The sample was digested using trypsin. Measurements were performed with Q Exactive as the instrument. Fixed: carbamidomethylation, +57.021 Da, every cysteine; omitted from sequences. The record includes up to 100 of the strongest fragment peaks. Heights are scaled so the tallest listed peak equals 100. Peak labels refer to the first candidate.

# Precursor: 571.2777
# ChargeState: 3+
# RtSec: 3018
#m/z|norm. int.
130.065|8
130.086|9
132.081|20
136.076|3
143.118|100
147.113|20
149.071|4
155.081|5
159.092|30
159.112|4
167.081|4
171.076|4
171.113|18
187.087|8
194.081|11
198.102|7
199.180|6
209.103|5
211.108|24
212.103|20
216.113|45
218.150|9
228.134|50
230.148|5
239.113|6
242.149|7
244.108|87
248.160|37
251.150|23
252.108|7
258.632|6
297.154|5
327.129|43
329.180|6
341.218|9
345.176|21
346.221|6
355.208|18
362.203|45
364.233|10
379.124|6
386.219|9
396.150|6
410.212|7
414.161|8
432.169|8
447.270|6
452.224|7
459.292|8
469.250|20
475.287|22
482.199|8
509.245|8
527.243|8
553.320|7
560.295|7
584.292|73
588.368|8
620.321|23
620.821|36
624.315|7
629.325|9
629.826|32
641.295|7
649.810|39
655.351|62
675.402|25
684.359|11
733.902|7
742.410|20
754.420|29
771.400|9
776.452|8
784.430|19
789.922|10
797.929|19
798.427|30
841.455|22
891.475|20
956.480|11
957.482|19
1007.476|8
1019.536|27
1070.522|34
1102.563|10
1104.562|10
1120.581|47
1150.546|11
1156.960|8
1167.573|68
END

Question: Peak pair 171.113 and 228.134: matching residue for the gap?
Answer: The distance between the peaks is 57.021, which fits the residue mass of glycine (G), 57.021.

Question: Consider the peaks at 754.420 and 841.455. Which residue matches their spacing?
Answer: Spacing 87.035 -> serine (S), residue mass 87.032.

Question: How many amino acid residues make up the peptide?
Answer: Residues: 16.

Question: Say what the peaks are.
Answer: y1 +K = 147.113; y2 +A = 218.150; y3 +H = 355.208; y4 +N = 469.250; y6 +SV = 655.351; y7 +V = 754.420; y8 +S = 841.455; y9 +D = 956.480; y10 +N = 1070.522; y11 +P = 1167.573; y11^2 = 584.292; y12^2 +M = 649.810; b2 +GI = 171.113; b3 +G = 228.134; y1-17 = 130.086; y4-17 = 452.224; y11-17 = 1150.546; y12-17^2 = 641.295; b5-18 = 527.243; a2 = 143.118; int PND = 327.129; int PNDS = 414.161; imm. W = 159.092

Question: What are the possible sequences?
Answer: GIGWMPNDSVSVNHAK (99%)

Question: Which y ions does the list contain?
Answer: y1, y2, y3, y4, y6, y7, y8, y9, y10, y11 and y12.

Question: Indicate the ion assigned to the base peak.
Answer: Ion: a2. m/z: 143.118. Corresponds to the first 2 residues (GI), charge 1+, minus CO.

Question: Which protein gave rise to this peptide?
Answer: Nebulin (Neb, A0A571BF58), residues 4845 to 4860.